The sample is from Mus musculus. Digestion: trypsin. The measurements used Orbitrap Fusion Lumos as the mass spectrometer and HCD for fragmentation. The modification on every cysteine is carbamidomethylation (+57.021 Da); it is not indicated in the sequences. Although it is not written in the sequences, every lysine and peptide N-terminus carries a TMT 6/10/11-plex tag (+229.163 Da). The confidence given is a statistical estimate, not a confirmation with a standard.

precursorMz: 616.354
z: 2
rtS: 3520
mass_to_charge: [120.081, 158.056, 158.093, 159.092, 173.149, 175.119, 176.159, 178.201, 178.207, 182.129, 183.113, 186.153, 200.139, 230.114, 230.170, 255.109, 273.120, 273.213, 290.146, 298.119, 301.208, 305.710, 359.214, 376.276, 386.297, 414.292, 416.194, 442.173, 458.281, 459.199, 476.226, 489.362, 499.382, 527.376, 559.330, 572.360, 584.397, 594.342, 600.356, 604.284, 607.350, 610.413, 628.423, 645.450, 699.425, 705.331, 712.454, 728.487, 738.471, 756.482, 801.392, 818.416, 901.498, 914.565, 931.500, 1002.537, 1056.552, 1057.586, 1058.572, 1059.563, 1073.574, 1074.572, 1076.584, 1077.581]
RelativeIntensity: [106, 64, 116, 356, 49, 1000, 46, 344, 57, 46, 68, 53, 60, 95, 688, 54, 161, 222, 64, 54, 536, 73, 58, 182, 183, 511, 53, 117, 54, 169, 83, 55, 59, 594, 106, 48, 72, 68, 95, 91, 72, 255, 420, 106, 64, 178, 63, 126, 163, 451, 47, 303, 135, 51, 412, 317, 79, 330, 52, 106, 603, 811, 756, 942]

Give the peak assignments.
y1 +R at 175.119, y2 +D at 290.146, y3 +W at 476.226, y4 +Q at 604.284, y5 +T at 705.331, y6 +L at 818.416, y7 +I at 931.500, b1 +A at 301.208, b2 +I at 414.292, b3 +L at 527.376, b4 +T at 628.423, b5 +Q at 756.482, b7 +WD at 1057.586, y1-NH3 at 158.093, y2-NH3 at 273.120, y3-NH3 at 459.199, y6-NH3 at 801.392, b4-H2O at 610.413, b5-H2O at 738.471, a1 at 273.213, a2 at 386.297, a3 at 499.382, a5 at 728.487, p-H2O++ at 607.350, internal TQ at 230.114, internal TQW at 416.194, imm W at 159.092, intact tag at 230.170

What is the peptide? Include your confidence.
AILTQWDR (99%)

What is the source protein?
Flavin-containing monooxygenase 1 (Fmo1, P50285), residues 487 to 494; number of other genes with the same peptide: 2.